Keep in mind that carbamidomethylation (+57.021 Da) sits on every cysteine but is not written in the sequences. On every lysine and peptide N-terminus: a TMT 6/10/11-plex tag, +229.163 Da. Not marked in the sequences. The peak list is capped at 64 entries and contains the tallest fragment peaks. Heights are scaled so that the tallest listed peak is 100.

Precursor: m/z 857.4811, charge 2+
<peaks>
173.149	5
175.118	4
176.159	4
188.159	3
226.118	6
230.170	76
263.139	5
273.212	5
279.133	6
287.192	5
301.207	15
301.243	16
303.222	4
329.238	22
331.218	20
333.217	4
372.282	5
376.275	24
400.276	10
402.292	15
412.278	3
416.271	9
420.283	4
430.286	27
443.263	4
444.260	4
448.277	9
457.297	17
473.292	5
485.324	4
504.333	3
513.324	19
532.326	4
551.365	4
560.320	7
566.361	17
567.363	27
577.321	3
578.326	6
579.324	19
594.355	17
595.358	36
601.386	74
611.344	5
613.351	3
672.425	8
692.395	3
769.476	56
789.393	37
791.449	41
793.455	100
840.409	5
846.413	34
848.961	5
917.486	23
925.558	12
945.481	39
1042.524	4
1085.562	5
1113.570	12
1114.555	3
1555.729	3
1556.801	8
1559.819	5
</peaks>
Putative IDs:
1. VSGSGGDGVPAPQK | 99%
Formula: C68[13C]8H126N18[15N]2O24 | Theoretical neutral mass: 1712.9463 Da | Intensity explained: 47% | Backbone bonds with an ion: 11 of 13 | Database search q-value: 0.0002 | Precursor neutral mass: 1712.948 Da | Stretches of unproven order: G5-D7
Assignments:
230.170: whole tag
301.243: a1
329.238: b1
376.275: y1
416.271: b2
473.292: b3
504.333: y2
532.326: a4
560.320: b4
601.386: y3
672.425: y4
769.476: y5
789.393: b7
846.413: b8
848.961: parent-NH3++
917.486: a9
925.558: y7
945.481: b9
1113.570: b11

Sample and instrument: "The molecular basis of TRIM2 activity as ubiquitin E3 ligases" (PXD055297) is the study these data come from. The study covers Homo sapiens and Mus musculus. Cleavage enzyme: trypsin. The technique used to fragment the peptides was HCD.